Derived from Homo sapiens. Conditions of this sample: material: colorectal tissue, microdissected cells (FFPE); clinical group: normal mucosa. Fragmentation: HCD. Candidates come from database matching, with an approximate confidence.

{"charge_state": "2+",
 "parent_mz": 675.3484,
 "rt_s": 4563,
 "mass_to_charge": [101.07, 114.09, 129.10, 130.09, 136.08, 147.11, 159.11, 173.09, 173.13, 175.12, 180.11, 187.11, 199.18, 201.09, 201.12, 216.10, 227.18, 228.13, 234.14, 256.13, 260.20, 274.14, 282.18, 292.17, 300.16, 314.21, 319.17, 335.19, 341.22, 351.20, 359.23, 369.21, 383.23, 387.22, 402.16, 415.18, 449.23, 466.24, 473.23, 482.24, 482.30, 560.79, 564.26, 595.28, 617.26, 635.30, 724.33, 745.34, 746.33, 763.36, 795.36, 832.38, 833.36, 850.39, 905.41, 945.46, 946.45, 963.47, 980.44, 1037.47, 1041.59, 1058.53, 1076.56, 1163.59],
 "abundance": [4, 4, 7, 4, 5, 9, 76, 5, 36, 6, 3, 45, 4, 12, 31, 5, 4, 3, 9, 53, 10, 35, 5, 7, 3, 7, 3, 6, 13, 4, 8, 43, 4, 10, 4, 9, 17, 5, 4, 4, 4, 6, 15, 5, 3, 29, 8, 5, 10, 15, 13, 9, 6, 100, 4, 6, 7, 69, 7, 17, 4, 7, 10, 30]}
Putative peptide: SVSILSQADNTSK (prob. 99%)
Modifications: none | Elemental formula: C55H96N16O23 | Bond coverage: 11 of 12 | Organism: Homo sapiens
Fragment matches:
mz,ion
850.39,y8
159.11,a2
963.47,y9
256.13,b3-H2O
187.11,b2
369.21,b4-H2O
173.13,int SI-CO
274.14,b3
201.12,int SI
1163.59,y11
635.30,y6
449.23,y4
564.26,y5
763.36,y7
387.22,b4
1076.56,y10
746.33,y7-NH3
147.11,y1
832.38,y8-H2O
234.14,y2
359.23,a4
314.21,int SIL
946.45,y9-NH3
129.10,y1-H2O
335.19,y3
833.36,y8-NH3
945.46,y9-H2O
216.10,int SQ
745.34,y7-H2O
101.07,imm. Q
199.18,int IL-CO
227.18,int IL
482.24,y9++
402.16,int SQAD
473.23,y9-H2O++
130.09,y1-NH3